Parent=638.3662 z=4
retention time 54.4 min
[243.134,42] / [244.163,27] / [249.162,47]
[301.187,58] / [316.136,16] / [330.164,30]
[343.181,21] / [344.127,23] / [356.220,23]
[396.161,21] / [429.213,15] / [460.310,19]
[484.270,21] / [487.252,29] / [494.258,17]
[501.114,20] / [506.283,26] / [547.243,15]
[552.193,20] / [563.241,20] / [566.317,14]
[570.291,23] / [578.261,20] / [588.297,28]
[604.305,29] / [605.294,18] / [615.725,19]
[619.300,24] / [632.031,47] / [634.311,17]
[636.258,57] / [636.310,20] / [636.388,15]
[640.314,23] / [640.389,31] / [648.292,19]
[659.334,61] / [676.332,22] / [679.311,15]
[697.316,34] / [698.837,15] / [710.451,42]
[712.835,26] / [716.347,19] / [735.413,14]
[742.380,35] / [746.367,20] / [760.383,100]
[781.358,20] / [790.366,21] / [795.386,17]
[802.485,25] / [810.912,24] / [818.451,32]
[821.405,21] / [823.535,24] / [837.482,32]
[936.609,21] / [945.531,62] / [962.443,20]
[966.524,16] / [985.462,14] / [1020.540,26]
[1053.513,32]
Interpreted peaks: y4 (460.310); y6 +LH (710.451); y7 +L (823.535); y8 +L (936.609); y14^2+ (802.485); y17^2+ +GND (945.531); b20^3+ (735.413); a2 (249.162)
Plausible peptides:
1) YLTGLLGNDHIAAQFLLLHLLSK - strong, 90%
Modifications: none | Precursor mass error: -0.5 ppm | Cleavages seen: 7 of 22 | Neutral mass: 2549.436 Da

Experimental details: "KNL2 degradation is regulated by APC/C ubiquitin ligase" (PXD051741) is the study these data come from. Sample: Arabidopsis thaliana. Sample conditions: extract: IgG bead affinity purification, in-gel tryptic digest. Peptides were generated by digestion with trypsin. The mass spectrometer used for acquisition was maXis.